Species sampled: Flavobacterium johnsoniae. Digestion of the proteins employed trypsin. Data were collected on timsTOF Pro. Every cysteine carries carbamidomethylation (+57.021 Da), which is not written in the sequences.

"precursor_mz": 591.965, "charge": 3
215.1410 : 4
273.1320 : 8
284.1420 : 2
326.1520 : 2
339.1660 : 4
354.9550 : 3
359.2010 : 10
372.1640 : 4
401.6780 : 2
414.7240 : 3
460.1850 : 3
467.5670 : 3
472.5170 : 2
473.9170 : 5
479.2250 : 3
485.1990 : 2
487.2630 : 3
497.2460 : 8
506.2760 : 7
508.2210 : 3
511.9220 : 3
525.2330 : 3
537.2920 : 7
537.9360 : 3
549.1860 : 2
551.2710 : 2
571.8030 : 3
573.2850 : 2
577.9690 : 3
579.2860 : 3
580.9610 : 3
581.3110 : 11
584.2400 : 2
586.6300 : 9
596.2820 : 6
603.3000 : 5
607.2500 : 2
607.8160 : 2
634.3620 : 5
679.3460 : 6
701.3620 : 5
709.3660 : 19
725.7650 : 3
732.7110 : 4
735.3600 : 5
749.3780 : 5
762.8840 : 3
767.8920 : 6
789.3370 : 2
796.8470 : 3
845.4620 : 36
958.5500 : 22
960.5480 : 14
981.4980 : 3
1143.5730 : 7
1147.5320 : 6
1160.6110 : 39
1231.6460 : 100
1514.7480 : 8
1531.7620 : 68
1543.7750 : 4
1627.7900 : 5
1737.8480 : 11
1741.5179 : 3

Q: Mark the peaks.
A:
m/z 359.2010: y3
m/z 506.2760: y4
m/z 634.3620: y5
m/z 845.4620: y7
m/z 958.5500: y8
m/z 537.2920: y9(2+)
m/z 1160.6110: y10
m/z 1231.6460: y11
m/z 709.3660: y12(2+)
m/z 1531.7620: y13
m/z 414.7240: y7-NH3(2+)
m/z 1143.5730: y10-NH3
m/z 571.8030: y10-H2O(2+)
m/z 607.8160: y11-NH3(2+)
m/z 1514.7480: y13-NH3
m/z 339.1660: b3-H2O
m/z 596.2820: b5-H2O
m/z 215.1410: a2
m/z 460.1850: WASD internal

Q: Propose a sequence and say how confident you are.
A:
* EINWASDIPNKFPSR	very high

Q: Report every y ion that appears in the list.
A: y3, y4, y5, y7, y8, y9, y10, y11, y12 and y13.

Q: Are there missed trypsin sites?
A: Count: 1. Location: after K11.

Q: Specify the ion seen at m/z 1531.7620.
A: The ion y13 gives the peak at m/z 1531.7620; it corresponds to the last 13 residues (NWASDIPNKFPSR), charge 1+.